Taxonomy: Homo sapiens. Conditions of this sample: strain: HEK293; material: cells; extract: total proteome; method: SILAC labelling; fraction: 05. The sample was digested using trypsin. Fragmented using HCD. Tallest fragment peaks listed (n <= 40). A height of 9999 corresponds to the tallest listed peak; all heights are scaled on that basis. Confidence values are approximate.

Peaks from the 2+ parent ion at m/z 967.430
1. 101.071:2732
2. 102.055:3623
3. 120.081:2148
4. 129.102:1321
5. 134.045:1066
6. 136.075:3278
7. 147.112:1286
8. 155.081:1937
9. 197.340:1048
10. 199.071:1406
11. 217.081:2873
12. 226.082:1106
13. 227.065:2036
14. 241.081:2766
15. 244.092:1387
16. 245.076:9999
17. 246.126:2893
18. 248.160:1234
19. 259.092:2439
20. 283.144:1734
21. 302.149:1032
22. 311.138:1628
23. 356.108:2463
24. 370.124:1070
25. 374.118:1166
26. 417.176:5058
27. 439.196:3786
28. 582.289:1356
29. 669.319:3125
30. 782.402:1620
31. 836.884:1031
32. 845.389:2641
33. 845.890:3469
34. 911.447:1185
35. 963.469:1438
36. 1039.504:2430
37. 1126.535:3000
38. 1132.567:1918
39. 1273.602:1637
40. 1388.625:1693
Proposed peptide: ENPGFDFSGAEISGNYTK isolated at M+1
Confidence: fairly high, 85%
Runners-up: something else (very low, 15%)
Chemical formula: C85H121N21O31 | Share of listed intensity explained: 50% | Species: Homo sapiens
Interpreted peaks: 102.055 [a1], 120.081 [imm F], 129.102 [y1-18], 136.075 [imm Y], 147.112 [y1], 226.082 [b2-18], 227.065 [b2-17], 244.092 [b2], 248.160 [y2], 302.149 [int PGF], 417.176 [int PGFD], 582.289 [y5], 669.319 [y6], 782.402 [y7], 845.389 [y16^2+], 845.890 [y16^2+ iso1], 911.447 [y8], 1039.504 [y10], 1126.535 [y11], 1273.602 [y12], 1388.625 [y13]